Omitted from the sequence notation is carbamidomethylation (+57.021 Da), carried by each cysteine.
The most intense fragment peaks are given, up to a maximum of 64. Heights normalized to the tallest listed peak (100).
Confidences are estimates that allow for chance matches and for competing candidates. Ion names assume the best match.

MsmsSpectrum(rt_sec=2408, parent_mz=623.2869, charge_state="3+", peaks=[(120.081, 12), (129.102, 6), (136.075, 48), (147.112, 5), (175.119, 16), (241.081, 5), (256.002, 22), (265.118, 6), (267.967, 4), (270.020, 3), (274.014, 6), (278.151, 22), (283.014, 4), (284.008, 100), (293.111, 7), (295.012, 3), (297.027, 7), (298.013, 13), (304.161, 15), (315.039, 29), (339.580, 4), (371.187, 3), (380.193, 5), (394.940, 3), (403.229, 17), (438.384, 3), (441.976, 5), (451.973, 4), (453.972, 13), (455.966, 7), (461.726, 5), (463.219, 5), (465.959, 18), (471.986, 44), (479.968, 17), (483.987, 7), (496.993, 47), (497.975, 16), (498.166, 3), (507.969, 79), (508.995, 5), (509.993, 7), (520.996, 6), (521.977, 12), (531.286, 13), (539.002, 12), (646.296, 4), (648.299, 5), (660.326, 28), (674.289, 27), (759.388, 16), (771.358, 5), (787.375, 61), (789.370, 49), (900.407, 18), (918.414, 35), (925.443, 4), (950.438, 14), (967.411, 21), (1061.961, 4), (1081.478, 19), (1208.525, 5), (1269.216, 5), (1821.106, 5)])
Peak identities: 136.075 = Imm-Y, 175.119 = y1, 304.161 = y2, 403.229 = y3, 531.286 = y4, 660.326 = y5, 759.388 = a8, 771.358 = y6-H2O, 787.375 = b8, 789.370 = y6, 900.407 = y7-H2O, 918.414 = y7, 950.438 = b9, 1081.478 = y8, 1208.525 = b11
Rank 1: [+43.0058]-GSARGMALYEEEQVER (0.90)
PTMs: carbamylation on the N-terminus
Monoisotopic mass: 1866.8530 Da
Precursor mass error: -7.6 ppm
Intensity explained: 35%
Residues whose order the peaks leave open: G1-L8

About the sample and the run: The sample originates from Homo sapiens. Peptides were fragmented with HCD.